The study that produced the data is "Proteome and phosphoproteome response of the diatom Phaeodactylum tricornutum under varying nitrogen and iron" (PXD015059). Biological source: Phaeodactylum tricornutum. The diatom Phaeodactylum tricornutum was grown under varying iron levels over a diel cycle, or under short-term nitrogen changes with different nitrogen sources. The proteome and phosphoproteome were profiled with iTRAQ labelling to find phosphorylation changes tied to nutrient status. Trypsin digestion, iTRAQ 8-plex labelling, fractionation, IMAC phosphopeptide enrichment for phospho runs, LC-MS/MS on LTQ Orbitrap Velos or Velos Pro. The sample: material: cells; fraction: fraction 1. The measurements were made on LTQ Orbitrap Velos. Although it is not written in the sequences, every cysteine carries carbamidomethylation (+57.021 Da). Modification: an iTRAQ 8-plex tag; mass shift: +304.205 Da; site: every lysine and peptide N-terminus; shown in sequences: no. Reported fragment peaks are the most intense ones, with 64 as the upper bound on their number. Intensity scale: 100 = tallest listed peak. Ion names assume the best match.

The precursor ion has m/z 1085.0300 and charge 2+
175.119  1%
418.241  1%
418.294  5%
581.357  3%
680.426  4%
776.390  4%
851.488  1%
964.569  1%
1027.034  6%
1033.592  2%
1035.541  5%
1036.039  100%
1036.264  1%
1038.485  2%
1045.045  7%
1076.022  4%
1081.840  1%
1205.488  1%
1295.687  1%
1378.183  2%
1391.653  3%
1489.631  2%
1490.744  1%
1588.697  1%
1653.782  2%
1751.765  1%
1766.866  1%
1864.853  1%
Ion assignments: y1 +R at 175.119, y4 +GSV at 418.241, y7 +TQE at 776.390, y9 +FD at 1038.485, y10 +S[Phospho] at 1205.488, y13 +GNL at 1489.631, y14 +V at 1588.697, b1 +L at 418.294, b2 +Y at 581.357, b3 +V at 680.426, b5 +GN at 851.488, b6 +L at 964.569, y13-H3PO4 at 1391.653, y14-H3PO4 at 1490.744, b7-H3PO4 at 1033.592, b9-H3PO4 at 1295.687, parent-H3PO4^2 at 1036.039, parent-H2O^2 at 1076.022
Leading candidate: LYVGNLS[Phospho]FDTQEGSVR - 0.99
Calculated mass: 2168.0458 Da
Bond coverage: 9 of 15
Residues the ladder does not order: G4-N5, F8-D9, T10-E12, G13-V15